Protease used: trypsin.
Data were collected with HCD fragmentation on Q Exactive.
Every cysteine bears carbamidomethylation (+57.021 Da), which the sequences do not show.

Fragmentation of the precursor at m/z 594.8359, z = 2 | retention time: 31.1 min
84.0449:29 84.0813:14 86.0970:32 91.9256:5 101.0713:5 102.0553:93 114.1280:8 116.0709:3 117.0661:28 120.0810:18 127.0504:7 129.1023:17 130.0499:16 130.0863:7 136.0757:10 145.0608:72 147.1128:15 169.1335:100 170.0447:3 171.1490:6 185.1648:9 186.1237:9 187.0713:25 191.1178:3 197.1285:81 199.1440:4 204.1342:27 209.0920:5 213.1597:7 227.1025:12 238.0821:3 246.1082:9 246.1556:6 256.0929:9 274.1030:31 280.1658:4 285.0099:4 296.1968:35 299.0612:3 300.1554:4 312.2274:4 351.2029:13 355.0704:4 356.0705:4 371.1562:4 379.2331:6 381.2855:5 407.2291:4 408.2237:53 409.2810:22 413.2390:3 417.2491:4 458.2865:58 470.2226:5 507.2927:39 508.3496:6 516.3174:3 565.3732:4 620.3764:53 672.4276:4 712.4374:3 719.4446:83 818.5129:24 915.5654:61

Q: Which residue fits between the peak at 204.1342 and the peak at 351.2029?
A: That is a gap of 147.0687, so it matches phenylalanine (F) (residue mass 147.0684).

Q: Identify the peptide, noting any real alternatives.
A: SGEPVVLVGFGK [0.99]

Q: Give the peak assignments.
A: 147.1128 -> y1, 204.1342 -> y2, 351.2029 -> y3, 408.2237 -> y4, 507.2927 -> y5, 620.3764 -> y6, 719.4446 -> y7, 818.5129 -> y8, 915.5654 -> y9, 458.2865 -> y9++, 145.0608 -> b2, 274.1030 -> b3, 371.1562 -> b4, 470.2226 -> b5, 129.1023 -> y1-H2O, 130.0863 -> y1-NH3, 186.1237 -> y2-H2O, 127.0504 -> b2-H2O, 256.0929 -> b3-H2O, 117.0661 -> a2, 246.1082 -> a3, 169.1335 -> PV-CO internal, 171.1490 -> VV-CO internal, 185.1648 -> VL-CO internal, 187.0713 -> GE internal, 197.1285 -> PV internal, 199.1440 -> VV internal, 209.0920 -> EP-H2O internal, 213.1597 -> VL internal, 227.1025 -> EP internal, 296.1968 -> PVV internal, 312.2274 -> VVL internal, 409.2810 -> PVVL internal, 417.2491 -> LVGF internal, 508.3496 -> PVVLV internal, 565.3732 -> PVVLVG internal, 84.0449 -> imm. E-H2O, 84.0813 -> imm. K-NH3, 86.0970 -> imm. L/I, 102.0553 -> imm. E, 120.0810 -> imm. F

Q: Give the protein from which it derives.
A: DNA-binding protein HU (hup, B5Y7J1, Coprothermobacter proteolyticus), residues 38 to 49.

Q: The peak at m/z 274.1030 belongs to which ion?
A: The peak at m/z 274.1030 comes from b3, that is, the first 3 residues (SGE), charge 1+.